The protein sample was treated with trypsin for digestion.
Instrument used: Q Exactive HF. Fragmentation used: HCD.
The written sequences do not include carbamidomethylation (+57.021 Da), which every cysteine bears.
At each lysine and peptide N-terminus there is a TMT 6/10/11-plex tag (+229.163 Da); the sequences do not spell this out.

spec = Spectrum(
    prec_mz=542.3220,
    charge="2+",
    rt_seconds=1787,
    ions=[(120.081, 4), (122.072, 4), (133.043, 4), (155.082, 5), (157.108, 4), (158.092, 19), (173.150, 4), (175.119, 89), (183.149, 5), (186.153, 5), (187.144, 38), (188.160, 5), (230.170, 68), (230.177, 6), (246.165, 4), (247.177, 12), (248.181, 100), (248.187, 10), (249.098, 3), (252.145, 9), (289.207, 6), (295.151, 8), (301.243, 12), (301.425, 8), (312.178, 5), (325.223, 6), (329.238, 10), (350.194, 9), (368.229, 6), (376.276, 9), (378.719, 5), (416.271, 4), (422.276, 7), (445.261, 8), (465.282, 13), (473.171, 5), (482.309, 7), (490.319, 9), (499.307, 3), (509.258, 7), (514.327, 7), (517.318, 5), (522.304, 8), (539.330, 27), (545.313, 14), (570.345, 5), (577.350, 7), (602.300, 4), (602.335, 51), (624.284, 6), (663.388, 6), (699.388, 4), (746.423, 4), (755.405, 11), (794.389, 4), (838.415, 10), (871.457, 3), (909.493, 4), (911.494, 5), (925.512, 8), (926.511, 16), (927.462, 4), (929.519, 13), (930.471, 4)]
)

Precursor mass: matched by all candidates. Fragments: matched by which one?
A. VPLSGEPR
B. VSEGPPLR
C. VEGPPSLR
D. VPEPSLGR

B, peptide VSEGPPLR. Matched b and y fragment ions: 3 for A, 9 for B, 3 for C and 3 for D.

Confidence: firm
Assignments:
* 157.108 = y1-H2O
* 158.092 = y1-NH3
* 175.119 = y1
* 230.170 = tag ion
* 301.243 = a1
* 329.238 = b1
* 368.229 = y3-NH3
* 416.271 = b2
* 465.282 = y4-NH3
* 482.309 = y4
* 517.318 = a3
* 522.304 = y5-NH3
* 539.330 = y5
* 545.313 = b3
* 602.335 = b4
* 699.388 = b5
* 755.405 = y7